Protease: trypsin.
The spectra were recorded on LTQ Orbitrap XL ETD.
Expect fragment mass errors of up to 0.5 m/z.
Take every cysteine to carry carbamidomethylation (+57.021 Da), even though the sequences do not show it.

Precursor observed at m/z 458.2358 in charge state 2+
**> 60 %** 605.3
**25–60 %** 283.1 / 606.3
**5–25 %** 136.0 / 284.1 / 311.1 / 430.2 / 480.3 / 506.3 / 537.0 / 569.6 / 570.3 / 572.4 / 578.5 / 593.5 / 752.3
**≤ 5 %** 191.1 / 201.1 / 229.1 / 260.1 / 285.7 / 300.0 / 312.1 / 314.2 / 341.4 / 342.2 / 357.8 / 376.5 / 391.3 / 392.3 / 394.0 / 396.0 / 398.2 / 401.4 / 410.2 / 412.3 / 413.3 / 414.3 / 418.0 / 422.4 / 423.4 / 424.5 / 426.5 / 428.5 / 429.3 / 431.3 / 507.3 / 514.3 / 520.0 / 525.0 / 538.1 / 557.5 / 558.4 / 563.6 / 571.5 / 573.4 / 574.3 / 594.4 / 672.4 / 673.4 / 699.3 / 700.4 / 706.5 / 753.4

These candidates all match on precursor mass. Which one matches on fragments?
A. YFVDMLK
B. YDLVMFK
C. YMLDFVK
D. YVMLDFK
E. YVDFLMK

The peptide is YFVDMLK (A). Matches among the b and y ions: 9 for A, 3 for B, 3 for C, 4 for D and 5 for E.

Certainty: 95%
Assignments: 283.1 is a2 | 311.1 is b2 | 391.3 is y3 | 506.3 is y4 | 605.3 is y5 | 606.3 is y5+i | 752.3 is y6 | 753.4 is y6+i